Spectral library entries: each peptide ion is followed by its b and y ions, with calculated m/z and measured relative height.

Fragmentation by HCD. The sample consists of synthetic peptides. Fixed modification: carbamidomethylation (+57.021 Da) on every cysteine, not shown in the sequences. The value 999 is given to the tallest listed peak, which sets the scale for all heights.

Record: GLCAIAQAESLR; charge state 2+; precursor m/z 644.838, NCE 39
171.11 -> I=148 b2
175.12 -> I=320 y1
288.20 -> I=55 y2
331.14 -> I=270 b3
375.24 -> I=192 y3
402.18 -> I=114 b4
504.28 -> I=86 y4
575.31 -> I=202 y5
703.37 -> I=230 y6
774.41 -> I=999 y7
887.49 -> I=480 y8
958.53 -> I=391 y9
1118.56 -> I=150 y10

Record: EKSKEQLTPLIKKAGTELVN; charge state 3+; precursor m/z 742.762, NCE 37
133.06 -> I=999 y1
232.13 -> I=328 y2
258.14 -> I=112 b2
345.18 -> I=180 b3
422.23 -> I=29 b7^2
473.27 -> I=68 b4
521.28 -> I=55 b9^2
602.31 -> I=72 b5
703.36 -> I=32 y7
730.37 -> I=96 b6
831.46 -> I=86 y8
843.46 -> I=145 b7
941.55 -> I=124 y17^2
944.50 -> I=215 b8
959.55 -> I=75 y9
998.08 -> I=50 b18^2
1154.64 -> I=69 b10
1267.73 -> I=48 b11
1282.77 -> I=56 y12

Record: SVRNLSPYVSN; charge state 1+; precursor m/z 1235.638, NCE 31
343.21 -> I=496 b3
457.25 -> I=285 b4
570.34 -> I=254 b5
579.28 -> I=999 y5
657.37 -> I=367 b6
1016.55 -> I=270 b9
1103.58 -> I=539 b10

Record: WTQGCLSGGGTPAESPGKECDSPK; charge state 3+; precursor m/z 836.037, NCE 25
244.17 -> I=70 y2
288.13 -> I=195 b2
331.20 -> I=156 y3
416.19 -> I=69 b3
473.21 -> I=80 b4
509.24 -> I=148 y9^2
552.75 -> I=170 y10^2
617.27 -> I=43 y11^2
633.24 -> I=58 b5
701.32 -> I=390 y13^2
746.33 -> I=91 b6
780.35 -> I=77 y15^2
808.86 -> I=246 y16^2
833.36 -> I=34 b7
837.38 -> I=772 y17^2
880.89 -> I=999 y18^2
920.41 -> I=35 y8
937.43 -> I=477 y19^2
1017.45 -> I=400 y20^2
1017.47 -> I=400 y9
1045.96 -> I=802 y21^2
1088.46 -> I=68 b21^2
1104.50 -> I=66 y10
1109.99 -> I=323 y22^2
1160.51 -> I=128 y23^2
1401.63 -> I=111 y13
1402.61 -> I=78 b14